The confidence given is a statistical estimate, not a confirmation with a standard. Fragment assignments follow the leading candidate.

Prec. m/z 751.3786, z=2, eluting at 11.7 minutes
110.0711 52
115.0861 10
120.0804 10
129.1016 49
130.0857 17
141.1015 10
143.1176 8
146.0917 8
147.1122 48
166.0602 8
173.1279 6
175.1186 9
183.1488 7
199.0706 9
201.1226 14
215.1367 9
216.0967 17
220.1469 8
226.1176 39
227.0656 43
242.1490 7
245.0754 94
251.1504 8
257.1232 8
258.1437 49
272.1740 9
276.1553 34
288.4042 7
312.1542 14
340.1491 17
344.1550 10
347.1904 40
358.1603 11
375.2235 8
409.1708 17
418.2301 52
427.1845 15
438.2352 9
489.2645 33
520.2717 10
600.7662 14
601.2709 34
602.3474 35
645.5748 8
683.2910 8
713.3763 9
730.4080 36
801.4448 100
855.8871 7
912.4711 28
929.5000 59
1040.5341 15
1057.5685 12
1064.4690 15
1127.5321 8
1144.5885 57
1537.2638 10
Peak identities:
y_1 +K	147.1122
y_2 +E	276.1553
y_3 +A	347.1904
y_4 +A	418.2301
y_5 +A	489.2645
y_6 +L	602.3474
y_7 +Q	730.4080
y_8 +A	801.4448
y_9 +Q	929.5000
y_10 +Q	1057.5685
y_11 +S	1144.5885
b_2 +Q[Deamidated]D	245.0754
b_3 +L	358.1603
y_1-H2O	129.1016
y_1-NH3	130.0857
y_2-H2O	258.1437
y_7-NH3	713.3763
y_9-NH3	912.4711
y_10-NH3	1040.5341
y_10-H2O 2+	520.2717
b_2-H2O	227.0656
b_3-H2O	340.1491
b_4-H2O	427.1845
b_6-H2O	683.2910
internal LS-CO	173.1279
internal LS	201.1226
internal SQ	216.0967
internal QL	242.1490
internal QQ	257.1232
internal SQQ	344.1550
Candidate: Q[Deamidated]DLSQQAQLAAAEK
Assignment confidence: high, 99%
Calculated mass: 1500.7420 Da | Error: +0.4 ppm | Share of listed intensity explained: 73% | Bonds covered: 12 of 13 | From protein: Nascent polypeptide-associated complex subunit alpha-2 (NACA2, Q9H009) | Location: 129-142 | Species: Homo sapiens | Order not shown by the fragments: Q1-D2

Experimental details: Source species: Homo sapiens. Tandem mass spectra were obtained by HCD.